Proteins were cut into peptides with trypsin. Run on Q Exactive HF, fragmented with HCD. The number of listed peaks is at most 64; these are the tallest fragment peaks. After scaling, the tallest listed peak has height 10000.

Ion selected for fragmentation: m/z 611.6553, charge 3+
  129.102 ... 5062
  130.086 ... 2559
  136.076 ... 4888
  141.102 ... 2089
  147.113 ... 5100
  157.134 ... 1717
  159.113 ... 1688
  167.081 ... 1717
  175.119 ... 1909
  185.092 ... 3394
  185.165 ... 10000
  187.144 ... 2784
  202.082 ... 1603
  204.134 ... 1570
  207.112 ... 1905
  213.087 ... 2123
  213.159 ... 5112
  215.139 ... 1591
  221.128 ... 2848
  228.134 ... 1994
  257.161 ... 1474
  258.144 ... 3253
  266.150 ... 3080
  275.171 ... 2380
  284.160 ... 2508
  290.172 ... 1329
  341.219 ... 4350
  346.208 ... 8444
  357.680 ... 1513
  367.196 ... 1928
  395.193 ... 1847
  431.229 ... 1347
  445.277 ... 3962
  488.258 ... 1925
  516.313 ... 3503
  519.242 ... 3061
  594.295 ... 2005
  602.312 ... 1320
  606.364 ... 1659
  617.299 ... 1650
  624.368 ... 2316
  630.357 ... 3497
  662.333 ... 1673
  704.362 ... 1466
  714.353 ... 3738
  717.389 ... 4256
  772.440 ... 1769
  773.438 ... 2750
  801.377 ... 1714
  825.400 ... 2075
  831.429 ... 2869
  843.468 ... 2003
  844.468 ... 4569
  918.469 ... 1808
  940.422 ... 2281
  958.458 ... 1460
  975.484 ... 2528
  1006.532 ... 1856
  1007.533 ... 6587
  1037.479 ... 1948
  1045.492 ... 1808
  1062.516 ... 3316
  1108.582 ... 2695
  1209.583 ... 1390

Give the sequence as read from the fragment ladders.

The precursor at m/z 611.6553 with charge 3+ has a neutral mass of 1831.944 Da.

Reading from the C-terminal end, the y series starts at water plus a proton (19.018):
y1 147.113: +128.095 = K
y2 275.171: +128.058 = Q
y3 346.208: +71.037 = A
y4 445.277: +99.069 = V
y5 516.313: +71.036 = A
y6 630.357: +114.044 = N
y7 717.389: +87.032 = S
y8 831.429: +114.040 = N
y9 918.469: +87.040 = S
y10 975.484: +57.015 = G
y11 1062.516: +87.032 = S
y12 1209.583: +147.067 = F
How far from the last y ion to MH+? 623.37 = a stretch that the mass alone does not identify

b series, N-terminal end first, starting from the mass of a proton (1.007):
b2 213.159: +212.152 = possibly L/I + V (order not shown)
b3 341.219: +128.060 = Q
b 624.368: +283.149 = possibly P + W (order not shown)

From these steps alone: <212.152>Q<283.149>FSGSNSNAVAQK.

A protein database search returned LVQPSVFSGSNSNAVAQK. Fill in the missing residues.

- LV: calculated 212.152, observed 212.152
- PSV: calculated 283.153, observed 283.149
Its calculated mass is 1831.943 Da, and the precursor gives 1831.944.

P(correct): 99%
Labelled peaks:
y(1)-H2O+ 129.102
y(1)-NH3+ 130.086
y(1)+ 147.113
int(PS-H2O) 167.081
int(PS) 185.092
a(2)+ 185.165
int(SN) 202.082
b(2)+ 213.159
int(VQ) 228.134
y(2)-H2O+ 257.161
y(2)-NH3+ 258.144
int(PSV-H2O) 266.150
y(2)+ 275.171
int(PSV) 284.160
b(3)+ 341.219
y(3)+ 346.208
int(PSVF) 431.229
y(4)+ 445.277
y(5)+ 516.313
b(6)-H2O+ 606.364
b(6)+ 624.368
y(6)+ 630.357
y(7)+ 717.389
y(8)+ 831.429
y(9)+ 918.469
y(10)-NH3+ 958.458
y(10)+ 975.484
y(11)-NH3+ 1045.492
y(11)+ 1062.516
y(12)+ 1209.583